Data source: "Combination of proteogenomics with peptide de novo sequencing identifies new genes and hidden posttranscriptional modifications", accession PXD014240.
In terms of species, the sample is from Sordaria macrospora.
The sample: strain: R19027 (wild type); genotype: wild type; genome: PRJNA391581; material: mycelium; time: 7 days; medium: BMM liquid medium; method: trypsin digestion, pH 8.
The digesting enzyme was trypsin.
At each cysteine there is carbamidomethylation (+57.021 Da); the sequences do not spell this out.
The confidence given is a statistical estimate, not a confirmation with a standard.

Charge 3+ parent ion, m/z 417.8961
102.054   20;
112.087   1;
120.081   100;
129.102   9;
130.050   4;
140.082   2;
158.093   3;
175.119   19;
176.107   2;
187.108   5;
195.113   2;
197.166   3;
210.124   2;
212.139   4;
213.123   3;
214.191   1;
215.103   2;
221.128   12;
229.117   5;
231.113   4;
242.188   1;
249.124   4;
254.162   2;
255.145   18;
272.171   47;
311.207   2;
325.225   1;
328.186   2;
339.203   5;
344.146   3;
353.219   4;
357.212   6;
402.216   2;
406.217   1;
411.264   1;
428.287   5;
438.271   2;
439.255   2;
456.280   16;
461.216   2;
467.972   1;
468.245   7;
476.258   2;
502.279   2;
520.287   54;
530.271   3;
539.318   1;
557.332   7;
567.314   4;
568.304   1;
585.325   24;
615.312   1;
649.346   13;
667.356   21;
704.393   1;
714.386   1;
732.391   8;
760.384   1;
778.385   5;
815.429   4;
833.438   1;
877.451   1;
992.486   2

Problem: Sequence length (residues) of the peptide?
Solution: Its length is 10 residues.

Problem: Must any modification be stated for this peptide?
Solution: No, none to report.

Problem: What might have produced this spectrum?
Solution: {"KLDVEFTFPR": "99%"}

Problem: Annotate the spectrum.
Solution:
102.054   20 imm(E);
112.087   1 imm(R-NH3);
120.081   100 imm(F);
129.102   9 unknown;
130.050   4 unknown;
140.082   2 unknown;
158.093   3 y1-NH3;
175.119   19 y1;
176.107   2 unknown;
187.108   5 int. DV-CO;
195.113   2 unknown;
197.166   3 unknown;
210.124   2 y3^2;
212.139   4 unknown;
213.123   3 unknown;
214.191   1 a2;
215.103   2 int. DV;
221.128   12 int. FT-CO;
229.117   5 int. LD;
231.113   4 int. FT-H2O;
242.188   1 b2;
249.124   4 int. FT;
254.162   2 y2-H2O;
255.145   18 y2-NH3;
272.171   47 y2;
311.207   2 unknown;
325.225   1 unknown;
328.186   2 int. LDV;
339.203   5 b3-H2O;
344.146   3 int. DVE;
353.219   4 unknown;
357.212   6 b3;
402.216   2 y3-NH3;
406.217   1 unknown;
411.264   1 unknown;
428.287   5 a4;
438.271   2 b4-H2O;
439.255   2 b4-NH3;
456.280   16 b4;
461.216   2 unknown;
467.972   1 unknown;
468.245   7 unknown;
476.258   2 unknown;
502.279   2 y4-H2O;
520.287   54 y4;
530.271   3 b9-H2O^2;
539.318   1 unknown;
557.332   7 a5;
567.314   4 b5-H2O;
568.304   1 b5-NH3;
585.325   24 b5;
615.312   1 unknown;
649.346   13 y5-H2O;
667.356   21 y5;
704.393   1 a6;
714.386   1 b6-H2O;
732.391   8 b6;
760.384   1 unknown;
778.385   5 y6-H2O;
815.429   4 b7-H2O;
833.438   1 b7;
877.451   1 y7-H2O;
992.486   2 y8-H2O

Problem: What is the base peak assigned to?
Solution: The peak at m/z 120.081 is assigned to imm(F), which represents the immonium ion of phenylalanine.

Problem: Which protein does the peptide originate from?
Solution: Gfd2/YDR514C-like C-terminal domain-containing protein (SMACR_00163, A0A8S8ZIT2), residues 118 to 127.

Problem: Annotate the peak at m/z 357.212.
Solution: m/z 357.212 is assigned as b3, that is, the first 3 residues (KLD), charge 1+.